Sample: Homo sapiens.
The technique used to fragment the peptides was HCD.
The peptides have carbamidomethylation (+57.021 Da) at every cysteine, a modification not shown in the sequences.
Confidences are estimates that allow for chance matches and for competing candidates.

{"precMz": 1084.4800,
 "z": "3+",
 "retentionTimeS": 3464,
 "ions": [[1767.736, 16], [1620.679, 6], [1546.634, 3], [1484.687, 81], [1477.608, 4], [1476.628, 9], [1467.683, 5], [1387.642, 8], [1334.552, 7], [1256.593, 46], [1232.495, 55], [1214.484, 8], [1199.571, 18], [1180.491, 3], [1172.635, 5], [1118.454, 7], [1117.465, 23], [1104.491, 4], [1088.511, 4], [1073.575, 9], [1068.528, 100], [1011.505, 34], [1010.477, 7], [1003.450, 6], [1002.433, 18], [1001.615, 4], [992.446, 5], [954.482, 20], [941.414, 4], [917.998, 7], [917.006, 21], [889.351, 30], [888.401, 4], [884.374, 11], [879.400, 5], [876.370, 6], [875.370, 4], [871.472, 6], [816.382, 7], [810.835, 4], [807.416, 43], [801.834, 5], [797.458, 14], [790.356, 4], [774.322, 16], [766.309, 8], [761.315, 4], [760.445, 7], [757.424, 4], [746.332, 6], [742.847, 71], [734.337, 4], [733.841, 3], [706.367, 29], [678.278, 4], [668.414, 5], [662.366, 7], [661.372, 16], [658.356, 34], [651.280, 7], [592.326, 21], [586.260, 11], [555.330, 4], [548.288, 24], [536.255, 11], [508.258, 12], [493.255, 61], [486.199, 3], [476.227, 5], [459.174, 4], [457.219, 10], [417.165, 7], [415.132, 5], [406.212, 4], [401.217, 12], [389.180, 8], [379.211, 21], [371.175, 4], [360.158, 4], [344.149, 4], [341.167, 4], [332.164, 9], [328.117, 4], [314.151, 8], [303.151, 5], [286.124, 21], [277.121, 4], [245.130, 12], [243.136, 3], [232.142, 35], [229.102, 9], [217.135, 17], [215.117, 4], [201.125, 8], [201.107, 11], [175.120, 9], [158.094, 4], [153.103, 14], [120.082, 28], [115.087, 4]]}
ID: RNGEEGMDIDDPFSGFPMGMGGFTNVNFGR, probability 99%
Modifications: none | Elemental formula: C139H203N39O46S3 | Monoisotopic mass: 3250.3907 Da | Error: +8.5 ppm | Precursor neutral mass: 3250.418 Da
Explained peaks:
y1+: 175.12
y2+: 232.14
y3+: 379.21
y4+: 493.26
y5+: 592.33
y6+: 706.37
y7+: 807.42
y8+: 954.48
y9+: 1011.51
y10+: 1068.53
y11+: 1199.57
y12+: 1256.59
y13+: 1387.64
y14+: 1484.69
y14++: 742.85
y15++: 816.38
y17++: 888.40
y19++: 1010.48
b4+: 457.22
b5+: 586.26
b7+: 774.32
b8+: 889.35
b9+: 1002.43
b10+: 1117.47
b11+: 1232.50
b13+: 1476.63
b15+: 1620.68
b15++: 810.84
b16+: 1767.74
b16++: 884.37
y1-NH3+: 158.09
y2-NH3+: 215.12
y4-NH3+: 476.23
y14-H2O++: 733.84
y14-NH3++: 734.34
y17-H2O++: 879.40
b11-H2O+: 1214.48
b14-NH3+: 1546.63
b15-H2O++: 801.83
b16-H2O++: 875.37
a7+: 746.33
internal PM-CO: 201.11
internal PF-CO: 217.14
internal PM: 229.10
internal PF: 245.13
internal PMG: 286.12
internal PFS-H2O: 314.15
internal DDP: 328.12
internal PFS: 332.16
internal DID: 344.15
internal MDI: 360.16
internal PMGM: 417.17
internal DIDD: 459.17
internal PFSGF: 536.26
imm F: 120.08